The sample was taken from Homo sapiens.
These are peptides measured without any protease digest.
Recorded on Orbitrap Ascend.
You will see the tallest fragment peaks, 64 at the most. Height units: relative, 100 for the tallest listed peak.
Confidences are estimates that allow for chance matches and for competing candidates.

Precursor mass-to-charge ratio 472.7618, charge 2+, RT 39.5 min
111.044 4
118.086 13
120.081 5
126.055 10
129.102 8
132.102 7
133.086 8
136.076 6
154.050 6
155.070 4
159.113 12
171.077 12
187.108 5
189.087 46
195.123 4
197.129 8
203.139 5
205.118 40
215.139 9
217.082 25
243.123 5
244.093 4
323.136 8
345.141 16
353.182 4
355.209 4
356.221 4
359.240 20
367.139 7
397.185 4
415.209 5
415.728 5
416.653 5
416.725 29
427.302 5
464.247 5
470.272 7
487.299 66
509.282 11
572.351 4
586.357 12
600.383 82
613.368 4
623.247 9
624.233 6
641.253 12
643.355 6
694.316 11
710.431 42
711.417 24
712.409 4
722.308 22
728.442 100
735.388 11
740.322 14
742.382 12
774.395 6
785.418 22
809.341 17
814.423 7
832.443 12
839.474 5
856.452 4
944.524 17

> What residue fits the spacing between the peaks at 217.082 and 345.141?
The distance between the peaks is 128.059, which fits the residue mass of glutamine (Q), 128.059.

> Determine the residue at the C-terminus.
Leucine or isoleucine, symbol L/I.

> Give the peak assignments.
132.102: y1
203.139: y2
359.240: y3
487.299: y4
600.383: y5
728.442: y6
217.082: b2
345.141: b3
742.382: b6
470.272: y4-NH3
711.417: y6-NH3
839.474: y7-H2O
189.087: a2
464.247: prec-NH3 2+

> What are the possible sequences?
SEQIQRAL
Reliability: 0.99

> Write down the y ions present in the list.
y1, y2, y3, y4, y5 and y6.

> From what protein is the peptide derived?
Ezrin (EZR, P15311), residues 366 to 373.